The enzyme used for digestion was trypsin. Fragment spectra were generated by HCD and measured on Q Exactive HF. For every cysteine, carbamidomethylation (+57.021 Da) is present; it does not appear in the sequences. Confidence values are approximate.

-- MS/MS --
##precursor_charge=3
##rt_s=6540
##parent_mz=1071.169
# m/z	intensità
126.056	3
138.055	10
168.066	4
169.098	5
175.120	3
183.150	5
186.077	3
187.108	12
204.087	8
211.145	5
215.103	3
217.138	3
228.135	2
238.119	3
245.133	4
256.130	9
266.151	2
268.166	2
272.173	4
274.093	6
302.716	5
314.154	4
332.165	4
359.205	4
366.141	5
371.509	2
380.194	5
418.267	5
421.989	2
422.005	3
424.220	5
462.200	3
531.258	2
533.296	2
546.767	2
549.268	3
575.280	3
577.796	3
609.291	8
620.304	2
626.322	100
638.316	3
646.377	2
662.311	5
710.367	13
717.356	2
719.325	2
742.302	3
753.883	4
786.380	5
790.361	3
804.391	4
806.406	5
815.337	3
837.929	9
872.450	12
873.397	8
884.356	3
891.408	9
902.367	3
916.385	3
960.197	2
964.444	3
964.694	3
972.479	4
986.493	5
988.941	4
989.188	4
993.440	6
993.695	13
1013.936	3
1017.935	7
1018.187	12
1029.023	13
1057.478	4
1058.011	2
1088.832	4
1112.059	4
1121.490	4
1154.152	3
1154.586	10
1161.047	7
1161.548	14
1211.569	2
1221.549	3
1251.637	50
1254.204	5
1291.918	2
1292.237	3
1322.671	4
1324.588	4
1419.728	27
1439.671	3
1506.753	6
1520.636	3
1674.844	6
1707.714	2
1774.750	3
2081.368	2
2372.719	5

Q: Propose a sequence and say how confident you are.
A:
#1 MLSVQCATPS[Phospho]PPTSPASPAPPANPLSSESPR [98%]

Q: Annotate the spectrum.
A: 169.098 [internal PA]; 175.120 [y1]; 183.150 [internal PL-28]; 187.108 [internal SV]; 211.145 [internal PL]; 217.138 [a2]; 228.135 [internal VQ]; 238.119 [internal SPA-18]; 245.133 [b2]; 256.130 [internal SPA]; 266.151 [internal PAP]; 272.173 [y2]; 314.154 [b3-18]; 332.165 [b3]; 359.205 [y3]; 380.194 [internal PPAN]; 424.220 [internal PASPA]; 575.280 [y5]; 577.796 [y11^2]; 626.322 [y12^2]; 662.311 [y6]; 710.367 [y14^2]; 719.325 [b6]; 753.883 [y15^2]; 790.361 [b7]; 837.929 [y17^2]; 872.450 [y8]; 873.397 [b8-18]; 891.408 [b8]; 986.493 [y9]; 1029.023 [y21^2]; 1057.478 [b10-98]; 1112.059 [y23-98^2]; 1154.586 [y11]; 1161.047 [y23^2]; 1161.548 [y23^2+i]; 1211.569 [y24^2]; 1251.637 [y12]; 1322.671 [y13]; 1419.728 [y14]; 1439.671 [b14-98]; 1506.753 [y15]; 1674.844 [y17]; 1774.750 [b17-18]

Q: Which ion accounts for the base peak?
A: m/z: 626.322 | Ion: y12^2 | Description: the last 12 residues (PPANPLSSESPR), charge 2+

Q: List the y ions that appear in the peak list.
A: y1, y2, y3, y5, y6, y8, y9, y11, y12, y13, y14, y15, y17, y21, y23 and y24.